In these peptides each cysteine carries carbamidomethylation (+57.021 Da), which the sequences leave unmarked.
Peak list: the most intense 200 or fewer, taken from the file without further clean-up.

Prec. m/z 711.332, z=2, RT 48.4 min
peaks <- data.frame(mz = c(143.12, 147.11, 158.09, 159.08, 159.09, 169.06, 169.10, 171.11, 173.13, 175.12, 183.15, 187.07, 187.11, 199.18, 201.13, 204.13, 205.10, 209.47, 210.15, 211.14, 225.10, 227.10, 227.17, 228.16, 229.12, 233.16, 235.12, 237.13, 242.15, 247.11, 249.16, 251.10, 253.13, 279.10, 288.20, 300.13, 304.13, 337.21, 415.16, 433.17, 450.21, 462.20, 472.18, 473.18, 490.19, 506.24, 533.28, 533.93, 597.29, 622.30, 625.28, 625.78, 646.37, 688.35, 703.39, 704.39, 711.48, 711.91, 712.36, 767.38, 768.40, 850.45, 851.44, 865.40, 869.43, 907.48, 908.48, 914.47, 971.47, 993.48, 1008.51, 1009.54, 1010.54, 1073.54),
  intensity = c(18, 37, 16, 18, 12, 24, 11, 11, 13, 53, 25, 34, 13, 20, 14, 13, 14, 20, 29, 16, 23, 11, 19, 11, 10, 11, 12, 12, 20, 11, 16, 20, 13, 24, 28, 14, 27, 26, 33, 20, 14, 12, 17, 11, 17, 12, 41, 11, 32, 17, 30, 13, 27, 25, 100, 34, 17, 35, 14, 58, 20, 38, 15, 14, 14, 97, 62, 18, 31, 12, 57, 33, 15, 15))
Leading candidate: EGYTGFGLFQM(ox)R (almost certain)
Modified residues: oxidation on M11
Formula: C64H92N16O19S
Matched intensity: 37%
Cleavages seen: 7 of 11
Taxon: Homo sapiens
Assigned peaks: 158.09 y1-NH3, 159.08 a2, 169.06 b2-H2O, 175.12 y1, 187.07 b2, 433.17 b4-H2O, 450.21 y3, 490.19 b5-H2O, 533.28 y4-CH4SO, 597.29 y4, 703.39 y6-CH4SO, 704.39 y6-CH4SO isotope, 767.38 y6, 850.45 y7-CH4SO, 907.48 y8-CH4SO, 914.47 y7, 971.47 y8

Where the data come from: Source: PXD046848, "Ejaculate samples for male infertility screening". Species: Homo sapiens. Recorded for this sample: material: spermatozoa; clinical group: healthy normozoospermic fertile. For digestion, trypsin was used. Analysis was carried out on Q Exactive HF.